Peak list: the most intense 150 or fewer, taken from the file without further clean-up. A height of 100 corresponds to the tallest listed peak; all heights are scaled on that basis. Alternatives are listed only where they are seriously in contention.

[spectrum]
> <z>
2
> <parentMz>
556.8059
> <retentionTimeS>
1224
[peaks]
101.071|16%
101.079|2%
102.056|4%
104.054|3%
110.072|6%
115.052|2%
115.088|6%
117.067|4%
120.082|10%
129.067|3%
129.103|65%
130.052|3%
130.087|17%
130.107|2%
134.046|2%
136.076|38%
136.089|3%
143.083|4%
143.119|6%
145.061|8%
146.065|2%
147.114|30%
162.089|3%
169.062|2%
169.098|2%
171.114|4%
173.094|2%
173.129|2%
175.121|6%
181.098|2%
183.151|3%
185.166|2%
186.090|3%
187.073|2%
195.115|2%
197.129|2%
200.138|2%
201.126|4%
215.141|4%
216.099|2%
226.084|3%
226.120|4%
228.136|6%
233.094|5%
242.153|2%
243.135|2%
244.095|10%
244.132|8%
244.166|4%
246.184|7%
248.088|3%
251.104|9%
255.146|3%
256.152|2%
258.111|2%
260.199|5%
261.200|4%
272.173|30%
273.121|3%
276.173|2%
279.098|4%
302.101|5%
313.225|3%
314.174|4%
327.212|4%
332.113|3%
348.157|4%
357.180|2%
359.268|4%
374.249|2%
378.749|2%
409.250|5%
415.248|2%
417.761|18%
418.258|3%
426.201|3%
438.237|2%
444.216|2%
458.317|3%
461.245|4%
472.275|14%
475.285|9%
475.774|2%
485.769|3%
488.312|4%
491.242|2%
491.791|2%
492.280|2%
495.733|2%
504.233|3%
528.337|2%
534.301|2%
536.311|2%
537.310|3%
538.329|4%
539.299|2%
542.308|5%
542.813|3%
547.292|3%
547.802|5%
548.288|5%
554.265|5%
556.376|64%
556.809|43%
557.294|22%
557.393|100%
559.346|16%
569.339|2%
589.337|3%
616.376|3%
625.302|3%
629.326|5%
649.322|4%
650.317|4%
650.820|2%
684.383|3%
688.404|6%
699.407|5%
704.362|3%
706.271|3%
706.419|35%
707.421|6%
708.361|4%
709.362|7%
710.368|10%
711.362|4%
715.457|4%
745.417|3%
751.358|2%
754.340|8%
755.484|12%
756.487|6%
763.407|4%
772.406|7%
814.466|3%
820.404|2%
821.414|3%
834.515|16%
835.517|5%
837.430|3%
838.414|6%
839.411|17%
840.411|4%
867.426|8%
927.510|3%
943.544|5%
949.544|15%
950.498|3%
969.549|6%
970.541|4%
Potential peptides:
- YDKFAELVK: high, 99%
Elemental formula: C53H81N11O15
Calculated mass: 1111.5914 Da
Intensity explained: 38%
Backbone bonds with an ion: 8 of 8
Protein match: DctP family TRAP transporter solute-binding subunit (GFC01_00345, A0A6N7IM54)
Position in protein: 77-85
Precursor neutral mass: 1111.597 Da
Peptide ends: one end was not made by the enzyme
Matched peaks:
147.114,y1
246.184,y2
359.268,y3
488.312,y4
559.346,y5
706.419,y6
834.515,y7
417.761,y7 2+
949.544,y8
279.098,b2
554.265,b4
625.302,b5
754.340,b6
867.426,b7
129.103,y1-H2O
130.087,y1-NH3
688.404,y6-H2O
409.250,y7-NH3 2+
251.104,a2
547.802,precursor-H2O 2+
548.288,precursor-NH3 2+
556.809,precursor 2+
314.174,int AEL
348.157,int FAE
461.245,int FAEL
102.056,immonium E
120.082,immonium F
136.076,immonium Y
130.107,y1-H2O M+1
707.421,y6 M+1
835.517,y7 M+1

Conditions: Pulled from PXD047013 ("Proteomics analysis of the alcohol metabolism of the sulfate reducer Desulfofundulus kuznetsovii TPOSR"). Derived from Desulfofundulus sp. TPOSR. Experimental condition: strain: TPOSR (DSM 110707); genome: GCF_011393055.1; material: cells; treatment: methanol (20 mM) as electron donor; time: mid-exponential phase. Digestion enzyme: trypsin. Note that the data were acquired on Orbitrap Exploris 480 with HCD fragmentation.